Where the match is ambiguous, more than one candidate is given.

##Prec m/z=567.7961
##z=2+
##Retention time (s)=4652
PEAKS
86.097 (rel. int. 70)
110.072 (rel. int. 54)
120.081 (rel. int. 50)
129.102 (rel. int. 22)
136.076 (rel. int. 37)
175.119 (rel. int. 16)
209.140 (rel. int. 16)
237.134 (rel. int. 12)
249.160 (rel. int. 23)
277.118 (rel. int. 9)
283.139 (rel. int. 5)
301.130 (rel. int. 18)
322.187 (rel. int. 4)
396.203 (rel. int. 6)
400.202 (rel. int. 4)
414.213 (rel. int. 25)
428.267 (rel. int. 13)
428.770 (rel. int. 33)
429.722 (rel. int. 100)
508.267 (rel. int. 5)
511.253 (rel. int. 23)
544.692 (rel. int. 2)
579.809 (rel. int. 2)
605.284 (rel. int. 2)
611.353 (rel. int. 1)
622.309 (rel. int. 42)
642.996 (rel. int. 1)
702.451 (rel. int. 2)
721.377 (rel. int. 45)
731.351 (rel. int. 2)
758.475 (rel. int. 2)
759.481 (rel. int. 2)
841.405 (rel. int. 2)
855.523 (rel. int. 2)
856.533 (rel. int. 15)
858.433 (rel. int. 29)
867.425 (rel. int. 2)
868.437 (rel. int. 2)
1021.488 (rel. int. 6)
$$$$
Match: IYHVNWFR
Confidence: confident, 99%
Other contenders: nothing close
Mods: none; Chemical formula: C56H75N15O11; Error: +0.5 ppm; Share of listed intensity explained: 82%; Bond coverage: 7 of 7; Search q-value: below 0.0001; Organism: Caenorhabditis elegans; Order taken from the database: none
Matched peaks: 86.097 = immonium L/I; 110.072 = immonium H; 120.081 = immonium F; 136.076 = immonium Y; 175.119 = y1; 209.140 = internal HV-CO; 237.134 = internal HV; 249.160 = a2; 301.130 = internal YH; 322.187 = y2; 396.203 = b3-H2O; 414.213 = b3; 429.722 = y6(2+); 508.267 = y3; 511.253 = y7(2+); 605.284 = y4-NH3; 622.309 = y4; 721.377 = y5; 841.405 = y6-NH3; 858.433 = y6

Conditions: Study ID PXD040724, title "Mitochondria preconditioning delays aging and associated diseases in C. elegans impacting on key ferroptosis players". Material from Caenorhabditis elegans was analysed. The study asks whether mild iron depletion, through frataxin silencing or the iron chelator bipyridine, protects C. elegans against hypoxia-, age- and proteotoxicity-induced neuromuscular decline, possibly by counteracting ferroptosis. Proteomics of worm lysates was used to examine the mechanism. About 4000 worms per sample lysed with a TissueLyser II, in-solution tryptic digestion, micro-SPE clean-up, LC-MS/MS on a Q Exactive. Sample details: material: whole worms; extract: tryptic digest of worm lysate. Peptides were produced with trypsin as the protease. Instrument: Q Exactive.